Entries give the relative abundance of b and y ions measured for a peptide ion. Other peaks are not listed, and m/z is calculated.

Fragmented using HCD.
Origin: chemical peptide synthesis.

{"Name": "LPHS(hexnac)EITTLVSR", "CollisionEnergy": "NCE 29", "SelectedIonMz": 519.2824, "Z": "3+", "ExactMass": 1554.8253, "x": [175.12, 211.14, 237.66, 262.15, 288.18, 348.20, 361.22, 474.30, 575.35, 676.40, 789.48, 918.53], "I": [0.16, 0.49, 0.02, 0.33, 0.03, 1.00, 0.56, 0.41, 0.62, 0.85, 0.70, 0.95], "ann": ["y1+", "b2+", "y4++", "y2+", "y5++", "b3+", "y3+", "y4+", "y5+", "y6+", "y7+", "y8+"]}

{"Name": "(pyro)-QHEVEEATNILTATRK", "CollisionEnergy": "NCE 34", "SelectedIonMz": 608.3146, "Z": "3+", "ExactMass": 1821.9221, "x": [147.11, 249.10, 288.68, 303.21, 345.22, 368.15, 378.14, 401.76, 403.67, 404.26, 454.19, 458.78, 475.30, 477.21, 509.31, 544.82, 567.76, 576.35, 606.25, 609.35, 673.87, 689.43, 723.40, 735.29, 787.92, 802.51, 806.33, 907.38, 916.56, 1017.61, 1021.42, 1088.64, 1134.51, 1217.68], "I": [0.05, 0.28, 0.05, 0.02, 0.07, 0.02, 0.36, 0.02, 0.03, 0.07, 0.06, 0.02, 0.25, 0.27, 0.02, 0.02, 0.04, 1.00, 0.26, 0.02, 0.04, 0.82, 0.02, 0.39, 0.02, 0.13, 0.27, 0.06, 0.09, 0.04, 0.21, 0.02, 0.06, 0.01], "ann": ["y1+", "b2+", "y5++", "y2+", "y6++", "b6++", "b3+", "y7++", "b7++", "y3+", "b8++", "y8++", "y4+", "b4+", "y9++", "y10++", "b10++", "y5+", "b5+", "y11++", "y12++", "y6+", "y13++", "b6+", "y14++", "y7+", "b7+", "b8+", "y8+", "y9+", "b9+", "y10+", "b10+", "y11+"]}

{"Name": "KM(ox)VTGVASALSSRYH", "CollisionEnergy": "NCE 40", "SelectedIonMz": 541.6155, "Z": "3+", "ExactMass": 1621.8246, "x": [156.08, 276.14, 281.64, 316.68, 319.14, 325.16, 352.19, 375.21, 381.70, 395.71, 417.22, 460.73, 475.24, 476.25, 496.25, 533.28, 562.27, 632.34, 649.31, 674.35, 703.38, 762.39, 790.41, 833.43, 861.45, 920.46, 991.50, 1090.56, 1147.59, 1148.60, 1248.63], "I": [0.41, 0.04, 0.01, 0.01, 0.09, 0.09, 0.03, 0.03, 0.10, 0.02, 0.03, 0.03, 0.03, 0.05, 0.02, 0.30, 0.22, 0.27, 1.00, 0.01, 0.14, 0.43, 0.07, 0.21, 0.05, 0.20, 0.11, 0.01, 0.02, 0.01, 0.01], "ann": ["y1+", "b2+", "y4++", "b6++", "y2+", "y5++", "b7++", "b3+", "y6++", "b8++", "y7++", "y8++", "y3+", "b4+", "y9++", "b5+", "y4+", "b6+", "y5+", "y13++", "b7+", "y6+", "b8+", "y7+", "b9+", "y8+", "y9+", "y10+", "y11+", "b12+", "y12+"]}

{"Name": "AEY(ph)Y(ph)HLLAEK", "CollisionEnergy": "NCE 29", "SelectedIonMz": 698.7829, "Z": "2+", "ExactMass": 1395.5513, "x": [147.11, 201.09, 276.16, 347.19, 444.12, 460.28, 525.69, 573.36, 598.74, 625.73, 663.26, 710.42, 824.21, 937.29, 953.45, 1050.37, 1121.41, 1196.48, 1250.45], "I": [0.63, 0.36, 0.25, 0.87, 0.22, 0.38, 0.09, 0.34, 1.00, 0.08, 0.30, 0.13, 0.13, 0.60, 0.24, 0.71, 0.35, 0.44, 0.49], "ann": ["y1+", "b2+", "y2+", "y3+", "b3+", "y4+", "b7++", "y5+", "y8++", "b9++", "y9++", "y6+", "b5+", "b6+", "y7+", "b7+", "b8+", "y8+", "b9+"]}

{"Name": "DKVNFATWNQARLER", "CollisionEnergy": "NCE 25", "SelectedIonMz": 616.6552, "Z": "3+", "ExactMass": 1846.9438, "x": [175.12, 244.13, 343.20, 457.24, 536.79, 587.31, 604.31, 622.83, 675.35, 696.36, 753.38, 802.92, 837.42], "I": [0.06, 0.33, 0.26, 0.04, 0.04, 0.16, 0.04, 0.43, 0.02, 0.29, 1.00, 0.93, 0.03], "ann": ["y1+", "b2+", "b3+", "b4+", "y8++", "y9++", "b5+", "y10++", "b6+", "y11++", "y12++", "y13++", "b14++"]}

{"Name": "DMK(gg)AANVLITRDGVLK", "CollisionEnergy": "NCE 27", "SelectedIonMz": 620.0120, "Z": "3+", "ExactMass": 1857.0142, "x": [147.11, 247.07, 260.20, 416.29, 451.28, 489.21, 507.82, 557.35, 560.25, 649.89, 685.41, 745.33, 788.46, 799.92, 806.48, 844.40, 872.00, 901.55, 1014.63], "I": [0.07, 0.03, 0.05, 0.04, 0.01, 0.22, 0.03, 0.02, 0.04, 0.31, 1.00, 0.01, 0.05, 0.04, 0.42, 0.02, 0.01, 0.06, 0.05], "ann": ["y1+", "b2+", "y2+", "y4+", "y8++", "b3+", "y9++", "y10++", "b4+", "y12++", "y13++", "b6+", "y7+", "b14++", "y14++", "b7+", "y15++", "y8+", "y9+"]}

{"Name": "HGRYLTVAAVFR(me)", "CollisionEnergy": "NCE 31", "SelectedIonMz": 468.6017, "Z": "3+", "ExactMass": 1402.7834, "x": [176.10, 189.13, 218.14, 253.66, 257.63, 289.18, 314.17, 336.20, 364.70, 414.23, 435.27, 449.75, 485.27, 506.31, 514.25, 577.35, 605.36, 627.34, 633.87, 676.41, 728.38, 777.46, 827.45, 890.55, 898.49, 969.53, 1068.59], "I": [0.02, 0.21, 0.01, 0.01, 0.05, 0.01, 0.15, 0.18, 0.49, 0.28, 0.31, 0.33, 0.15, 0.63, 0.01, 1.00, 0.03, 0.11, 0.68, 0.22, 0.22, 0.11, 0.11, 0.01, 0.04, 0.05, 0.01], "ann": ["b3++", "y1+", "y3++", "y4++", "b4++", "y5++", "b5++", "y2+", "b6++", "b7++", "y3+", "b8++", "b9++", "y4+", "b4+", "y5+", "y10++", "b5+", "y11++", "y6+", "b6+", "y7+", "b7+", "y8+", "b8+", "b9+", "b10+"]}

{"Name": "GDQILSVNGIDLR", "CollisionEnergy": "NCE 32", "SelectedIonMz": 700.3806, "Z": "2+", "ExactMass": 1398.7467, "x": [173.06, 175.12, 288.20, 301.11, 403.23, 414.20, 437.24, 516.31, 527.28, 573.34, 687.38, 786.45, 873.48, 986.56, 1099.65], "I": [0.15, 0.41, 0.27, 0.75, 0.10, 0.28, 0.01, 0.03, 0.06, 0.17, 0.37, 0.30, 1.00, 0.81, 0.14], "ann": ["b2+", "y1+", "y2+", "b3+", "y3+", "b4+", "y8++", "y4+", "b5+", "y5+", "y6+", "y7+", "y8+", "y9+", "y10+"]}